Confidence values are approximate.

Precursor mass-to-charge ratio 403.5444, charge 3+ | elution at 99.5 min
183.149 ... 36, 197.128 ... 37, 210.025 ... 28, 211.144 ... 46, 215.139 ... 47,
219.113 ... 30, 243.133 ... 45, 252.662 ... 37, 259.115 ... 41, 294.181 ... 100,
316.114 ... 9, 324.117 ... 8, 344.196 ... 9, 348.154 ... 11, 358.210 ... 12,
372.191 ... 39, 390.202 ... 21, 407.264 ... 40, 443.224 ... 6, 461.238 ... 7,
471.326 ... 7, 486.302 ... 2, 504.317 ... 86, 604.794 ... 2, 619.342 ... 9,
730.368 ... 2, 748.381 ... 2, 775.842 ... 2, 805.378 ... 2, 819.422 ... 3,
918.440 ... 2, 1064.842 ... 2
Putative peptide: ELFAEDPLFK
Chance of being right: 0.99
PTMs: none | Molecular formula: C58H85N11O17 | Calculated monoisotopic mass: 1207.6125 Da | Share of listed intensity explained: 81% | Cleavages seen: 7 of 9 | From protein: Fetuin B (fetub, A0A1S3KK24) | Protein positions: 503-512 | Observed mass: 1207.611 Da | Stretches of unproven order: E1-L2, F9-K10
Fragment assignments:
183.149 ... 36 [PL-CO internal], 197.128 ... 37 [unknown], 210.025 ... 28 [unknown], 211.144 ... 46 [PL internal], 215.139 ... 47 [a2],
219.113 ... 30 [FA internal], 243.133 ... 45 [b2], 252.662 ... 37 [y4++], 259.115 ... 41 [unknown], 294.181 ... 100 [y2],
316.114 ... 9 [AED internal], 324.117 ... 8 [unknown], 344.196 ... 9 [unknown], 348.154 ... 11 [FAE internal], 358.210 ... 12 [PLF internal],
372.191 ... 39 [b3-H2O], 390.202 ... 21 [b3], 407.264 ... 40 [y3], 443.224 ... 6 [b4-H2O], 461.238 ... 7 [b4],
471.326 ... 7 [unknown], 486.302 ... 2 [unknown], 504.317 ... 86 [y4], 604.794 ... 2 [unknown], 619.342 ... 9 [y5],
730.368 ... 2 [y6-H2O], 748.381 ... 2 [y6], 775.842 ... 2 [unknown], 805.378 ... 2 [unknown], 819.422 ... 3 [y7],
918.440 ... 2 [unknown], 1064.842 ... 2 [unknown]

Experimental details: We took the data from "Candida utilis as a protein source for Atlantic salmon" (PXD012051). The material is from Salmo salar. Sample conditions: material: blood plasma. Peptides were produced with trypsin as the protease. Acquisition instrument: Q Exactive.